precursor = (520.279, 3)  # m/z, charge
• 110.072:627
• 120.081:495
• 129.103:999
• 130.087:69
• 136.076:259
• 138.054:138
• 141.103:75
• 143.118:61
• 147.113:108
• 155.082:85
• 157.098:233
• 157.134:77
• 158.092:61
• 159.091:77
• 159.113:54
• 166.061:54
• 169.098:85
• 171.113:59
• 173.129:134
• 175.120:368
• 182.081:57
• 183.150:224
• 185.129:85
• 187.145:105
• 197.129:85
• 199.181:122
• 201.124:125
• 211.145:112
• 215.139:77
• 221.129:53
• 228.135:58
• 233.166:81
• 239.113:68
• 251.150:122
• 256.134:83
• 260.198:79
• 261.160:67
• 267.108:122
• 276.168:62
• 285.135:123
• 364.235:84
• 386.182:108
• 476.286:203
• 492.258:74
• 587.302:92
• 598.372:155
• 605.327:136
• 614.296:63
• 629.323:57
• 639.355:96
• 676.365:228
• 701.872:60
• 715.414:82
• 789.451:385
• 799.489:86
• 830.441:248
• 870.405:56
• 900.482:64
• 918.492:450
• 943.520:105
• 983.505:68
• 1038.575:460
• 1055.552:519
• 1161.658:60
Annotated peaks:
y1 +R 175.120
y2 +T 276.168
y4 +SL 476.286
y5 +E 605.327
y6 +A 676.365
y7 +L 789.451
y8 +E 918.492
y9 +H 1055.552
y12 2+ +VTF 701.872
b2 +GV 157.098
y1-NH3 158.092
y8-H2O 900.482
a2 129.103
int(LA-CO) 157.134
int(VT-CO) 173.129
int(LA) 185.129
int(LT-CO) 187.145
int(LT-H2O) 197.129
int(VT) 201.124
int(LT) 215.139
int(HE-CO) 239.113
int(HE) 267.108
int(FH) 285.135
int(TFH) 386.182
imm H 110.072
imm F 120.081
Rank 1: GVVTFHELAESLTR (high, 99%)
PTMs: none
Elemental formula: C69H111N19O22
Calculated monoisotopic mass: 1557.8151 Da
Explained intensity: 60%
Bonds covered: 9 of 13
Protein match: Polyketide cyclase / dehydrase and lipid transport (SRIMR7_32495, A0ABY3Z9U3)
Residues: 187-200
Taxon: Streptomyces rimosus
Precursor neutral mass: 1557.815 Da

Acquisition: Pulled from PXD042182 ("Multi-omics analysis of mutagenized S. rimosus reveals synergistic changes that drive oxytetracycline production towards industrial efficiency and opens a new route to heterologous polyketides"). Sampled organism(s): Streptomyces rimosus subsp. rimosus. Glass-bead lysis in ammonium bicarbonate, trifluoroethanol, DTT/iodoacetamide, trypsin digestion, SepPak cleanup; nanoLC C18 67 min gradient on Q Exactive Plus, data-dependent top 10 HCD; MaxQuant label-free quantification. Experimental condition: material: cells. The digesting enzyme was trypsin. Peaks come from MaxQuant's processed lists, in which most multiply charged fragments are given as 1+.